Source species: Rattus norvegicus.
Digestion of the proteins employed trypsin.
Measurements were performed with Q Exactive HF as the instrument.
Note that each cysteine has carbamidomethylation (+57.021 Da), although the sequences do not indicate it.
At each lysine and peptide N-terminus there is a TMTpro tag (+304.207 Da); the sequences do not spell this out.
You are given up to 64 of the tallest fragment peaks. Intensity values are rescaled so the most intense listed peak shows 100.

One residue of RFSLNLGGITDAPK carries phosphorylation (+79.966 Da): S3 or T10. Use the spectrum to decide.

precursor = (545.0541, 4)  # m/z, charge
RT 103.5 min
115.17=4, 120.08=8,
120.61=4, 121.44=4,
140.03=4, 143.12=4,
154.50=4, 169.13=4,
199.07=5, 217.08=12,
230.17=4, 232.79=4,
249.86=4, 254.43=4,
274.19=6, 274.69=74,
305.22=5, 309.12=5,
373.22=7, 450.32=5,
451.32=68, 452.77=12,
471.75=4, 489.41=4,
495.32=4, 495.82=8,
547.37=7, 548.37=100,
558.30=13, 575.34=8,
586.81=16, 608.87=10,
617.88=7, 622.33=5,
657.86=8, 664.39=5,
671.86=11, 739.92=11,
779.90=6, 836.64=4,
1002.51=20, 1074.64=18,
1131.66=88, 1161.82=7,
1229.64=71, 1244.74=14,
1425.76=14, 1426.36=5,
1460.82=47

The modification is located at S3, i.e. RFS(ph)LNLGGITDAPK. S3 fits b7²⁺ at 586.81, b5 at 1002.51 and b8 at 1229.64; the alternative, T10, fails to.

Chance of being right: 99%
Ion assignments: imm(F) 120.08, int TD-H2O 199.07, int TD 217.08, y2²⁺ 274.69, intact tag 305.22, y1 451.32, b5-H3PO4²⁺ 452.77, y2 548.37, b6²⁺ 558.30, b7²⁺ 586.81, b9²⁺ 671.86, b11²⁺ 779.90, b5 1002.51, b7-H3PO4 1074.64, b8-H3PO4 1131.66, b8 1229.64, b9-H3PO4 1244.74, b10-H2O 1425.76, b11-H3PO4 1460.82